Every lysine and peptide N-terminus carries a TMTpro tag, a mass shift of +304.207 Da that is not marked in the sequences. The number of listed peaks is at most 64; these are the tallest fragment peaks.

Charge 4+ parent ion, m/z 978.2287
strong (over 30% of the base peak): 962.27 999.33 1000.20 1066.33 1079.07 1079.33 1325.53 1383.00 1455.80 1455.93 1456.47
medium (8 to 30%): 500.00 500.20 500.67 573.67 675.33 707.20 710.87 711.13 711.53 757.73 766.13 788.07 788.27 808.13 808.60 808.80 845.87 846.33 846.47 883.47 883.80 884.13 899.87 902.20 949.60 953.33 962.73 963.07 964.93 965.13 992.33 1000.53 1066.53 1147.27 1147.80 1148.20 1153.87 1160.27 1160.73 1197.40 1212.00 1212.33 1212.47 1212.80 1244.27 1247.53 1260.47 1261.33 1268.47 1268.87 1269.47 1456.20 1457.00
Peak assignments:
  675.33 y5
  788.27 y6 +L
  1260.47 y10
  808.60 y13 2+ +EIL
  899.87 b10 2+
  1066.33 b13 2+ +N(+0.98)AF
  1148.20 b14 2+ +Y
  1212.47 b15 2+ +E
  1269.47 b16 2+ +I
  1325.53 b17 2+ +L
  1383.00 b18 2+ +N
  1456.47 b19 2+ +M(+15.99)
  999.33 y8 or y16 2+
  1261.33 y10 iso1
Best candidate: ADNN(+0.98)FNKEQQN(+0.98)AFYEILNM(+15.99)PNLNEEQR
Confidence: doubtful, 10%
Not ruled out: ADN(+0.98)NFNKEQQN(+0.98)AFYEILNM(+15.99)PNLNEEQR (doubtful, 10%); ADNNFN(+0.98)KEQQN(+0.98)AFYEILNM(+15.99)PNLNEEQR (doubtful, 10%); ADNN(+0.98)FNKEQQNAFYEILN(+0.98)M(+15.99)PNLNEEQR (doubtful, 5%); other (leaning, 65%)
The fragments leave the site open.

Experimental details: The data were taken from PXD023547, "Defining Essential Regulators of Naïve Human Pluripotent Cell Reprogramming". The biological source of the sample is Homo sapiens. The sample: material: pluripotent stem cell chromatin; extract: anti-PCGF3+5 chromatin immunoprecipitation (RIME). The peptides come from proteins digested with trypsin. Mass spectrometer: Orbitrap Fusion Lumos. Fragmentation method: CID. Fragment masses are of low resolution, good to about 0.5 m/z.